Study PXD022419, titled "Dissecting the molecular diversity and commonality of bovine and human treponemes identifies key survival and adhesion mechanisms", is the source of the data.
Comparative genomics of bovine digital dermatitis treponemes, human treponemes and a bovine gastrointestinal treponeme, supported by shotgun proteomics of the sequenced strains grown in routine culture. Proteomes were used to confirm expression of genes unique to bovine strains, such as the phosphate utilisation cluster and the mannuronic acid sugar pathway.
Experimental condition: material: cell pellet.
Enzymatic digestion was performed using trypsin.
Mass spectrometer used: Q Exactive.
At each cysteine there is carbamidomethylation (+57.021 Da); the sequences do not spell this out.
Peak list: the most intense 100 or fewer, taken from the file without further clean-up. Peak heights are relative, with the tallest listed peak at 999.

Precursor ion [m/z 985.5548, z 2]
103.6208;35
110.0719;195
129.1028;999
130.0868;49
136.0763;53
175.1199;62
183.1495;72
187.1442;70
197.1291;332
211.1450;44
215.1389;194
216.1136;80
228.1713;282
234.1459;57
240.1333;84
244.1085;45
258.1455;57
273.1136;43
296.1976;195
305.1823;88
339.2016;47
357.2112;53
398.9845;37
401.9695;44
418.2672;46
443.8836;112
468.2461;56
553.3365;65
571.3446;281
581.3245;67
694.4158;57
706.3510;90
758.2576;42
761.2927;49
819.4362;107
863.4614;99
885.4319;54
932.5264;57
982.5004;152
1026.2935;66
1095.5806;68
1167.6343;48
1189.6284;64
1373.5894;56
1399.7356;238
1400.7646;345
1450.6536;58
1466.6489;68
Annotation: 234.1459 is y2 +SK; 305.1823 is y3 +A; 418.2672 is y4 +L; 581.3245 is y5 +Y; 694.4158 is y6 +L; 932.5264 is y8 +TH; 1189.6284 is y11 +GAE; 215.1389 is b2 +IT; 571.3446 is b5 +VKE; 129.1028 is y1-H2O; 130.0868 is y1-NH3; 197.1291 is b2-H2O; 296.1976 is b3-H2O; 553.3365 is b5-H2O; 187.1442 is a2; 339.2016 is internal PLGA; 357.2112 is internal VKE; 468.2461 is internal PLGAE; 110.0719 is imm. H; 136.0763 is imm. Y
Peptide call: ITVKEPLGAETHLYLASK
Confidence in the match: 0.99
Modified residues: none
Elemental formula: C90H148N22O27
Calculated mass: 1969.0884 Da
Precursor error: +3.4 ppm
Explained intensity: 54%
Bond coverage: 9 of 17
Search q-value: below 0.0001
Measured neutral mass: 1969.095 Da
Residues whose order the peaks leave open: I1-T2, V3-E5, P6-L7, G8-E10, T11-H12, S17-K18